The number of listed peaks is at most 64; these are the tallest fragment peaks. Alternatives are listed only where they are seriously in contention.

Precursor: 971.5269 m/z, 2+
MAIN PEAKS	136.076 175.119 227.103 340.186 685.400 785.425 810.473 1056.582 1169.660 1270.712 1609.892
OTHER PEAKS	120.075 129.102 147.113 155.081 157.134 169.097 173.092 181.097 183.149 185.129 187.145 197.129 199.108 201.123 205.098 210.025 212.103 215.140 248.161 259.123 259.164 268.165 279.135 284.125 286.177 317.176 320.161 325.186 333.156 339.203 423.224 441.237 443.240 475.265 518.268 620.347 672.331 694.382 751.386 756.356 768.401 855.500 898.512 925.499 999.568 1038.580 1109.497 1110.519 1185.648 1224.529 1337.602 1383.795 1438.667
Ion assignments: 175.119 = y1, 518.268 = y5, 785.425 = y8, 898.512 = y9, 999.568 = y10, 1056.582 = y11, 1169.660 = y12, 1270.712 = y13, 1383.795 = y14, 1609.892 = y16, 205.098 = b2, 333.156 = b3, 672.331 = b6, 443.240 = y4-H2O, 768.401 = y8-NH3, 1038.580 = y11-H2O, 756.356 = b7-NH3, 155.081 = internal-PG, 187.145 = internal-IT-CO, 197.129 = internal-IT-H2O, 199.108 = internal-PE-CO, 215.140 = internal-IT, 227.103 = internal-PE, 268.165 = internal-IPG, 325.186 = internal-PGIG, 340.186 = internal-PEI, 441.237 = internal-PEIT
Candidate sequences:
- FGQPEITLGTIPGIGGTQR	almost certain, 99%
Modifications: none
Theoretical neutral mass: 1941.0320 Da
Explained intensity: 54%
Bond coverage: 11 of 18

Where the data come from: The sample was digested using trypsin. The spectra were recorded on Q Exactive.